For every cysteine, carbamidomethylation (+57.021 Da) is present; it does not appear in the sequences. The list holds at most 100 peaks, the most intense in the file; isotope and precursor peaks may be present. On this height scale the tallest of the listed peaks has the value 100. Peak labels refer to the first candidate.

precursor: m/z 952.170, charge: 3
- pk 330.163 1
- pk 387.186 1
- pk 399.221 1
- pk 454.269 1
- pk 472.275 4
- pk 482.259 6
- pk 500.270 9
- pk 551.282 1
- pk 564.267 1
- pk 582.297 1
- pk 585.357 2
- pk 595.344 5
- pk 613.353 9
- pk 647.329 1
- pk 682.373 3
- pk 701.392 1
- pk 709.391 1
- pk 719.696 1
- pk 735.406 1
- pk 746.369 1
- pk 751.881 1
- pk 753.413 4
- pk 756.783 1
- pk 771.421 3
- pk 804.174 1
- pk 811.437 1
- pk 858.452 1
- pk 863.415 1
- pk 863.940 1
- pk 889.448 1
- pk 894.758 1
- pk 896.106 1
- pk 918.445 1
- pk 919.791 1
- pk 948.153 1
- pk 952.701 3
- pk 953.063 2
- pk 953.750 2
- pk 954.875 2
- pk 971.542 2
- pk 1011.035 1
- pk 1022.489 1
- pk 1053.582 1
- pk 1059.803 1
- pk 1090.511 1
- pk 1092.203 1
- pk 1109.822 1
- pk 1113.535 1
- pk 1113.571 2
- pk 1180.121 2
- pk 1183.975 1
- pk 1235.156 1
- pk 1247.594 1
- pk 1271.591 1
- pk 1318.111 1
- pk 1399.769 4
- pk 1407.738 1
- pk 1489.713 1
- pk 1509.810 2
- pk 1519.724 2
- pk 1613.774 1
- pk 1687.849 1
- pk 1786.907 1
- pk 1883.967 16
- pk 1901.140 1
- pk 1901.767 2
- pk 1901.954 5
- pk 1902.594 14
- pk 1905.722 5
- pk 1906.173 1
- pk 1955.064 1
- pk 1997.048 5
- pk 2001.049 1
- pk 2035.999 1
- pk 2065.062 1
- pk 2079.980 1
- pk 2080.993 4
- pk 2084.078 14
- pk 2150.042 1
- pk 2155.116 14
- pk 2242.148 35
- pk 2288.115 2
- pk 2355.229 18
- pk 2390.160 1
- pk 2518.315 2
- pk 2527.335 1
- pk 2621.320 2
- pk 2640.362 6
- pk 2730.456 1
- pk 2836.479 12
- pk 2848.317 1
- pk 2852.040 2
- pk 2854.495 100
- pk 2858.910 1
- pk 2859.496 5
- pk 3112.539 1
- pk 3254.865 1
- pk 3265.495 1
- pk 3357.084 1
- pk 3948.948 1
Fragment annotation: 551.28: y5, 1687.85: y15, 1786.91: y16 +V, 1883.97: y17 +P, 1997.05: y18 +L, 2084.08: y19 +S, 2155.12: y20 +A, 2242.15: y21 +S, 2355.23: y22 +L, 2640.36: y25 +DGL, 330.16: b3 +TLD, 387.19: b4 +G, 500.27: b5 +L, 613.35: b6 +L, 771.42: b8 +SA, 858.45: b9 +S, 971.54: b10 +L, 482.26: b5-H2O, 595.34: b6-H2O, 682.37: b7-H2O, 753.41: b8-H2O, 472.28: a5, 585.36: a6, 2854.50: precursor, 399.22: internal-LDGL
Ranked matches:
1. TLDGLLSASLPVWLENHSAVTVVM[+15.9949]ASK (90%)
Modified residues: oxidation on M24
Calculated monoisotopic mass: 2853.4946 Da
Bond coverage: 12 of 26
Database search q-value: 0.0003
Protein: Trifunctional purine biosynthetic protein adenosine-3 (Gart, Q64737)
Taxon: Mus musculus
Specificity: one end was not made by the enzyme
Order not shown by the fragments: T1-L2, W13-V22, V23-K27

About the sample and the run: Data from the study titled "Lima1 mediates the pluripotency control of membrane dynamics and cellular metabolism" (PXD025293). The analysed material came from Mus musculus. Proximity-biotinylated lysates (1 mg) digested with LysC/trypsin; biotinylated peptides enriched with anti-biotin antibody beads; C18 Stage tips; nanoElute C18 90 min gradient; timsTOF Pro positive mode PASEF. Conditions of this sample: treatment: proximity-dependent biotinylation of Lima1 interactors; extract: anti-biotin antibody enrichment of biotinylated peptides. Digested with trypsin. Acquired on timsTOF Pro. Peaks come from MaxQuant's processed lists, in which most multiply charged fragments are given as 1+.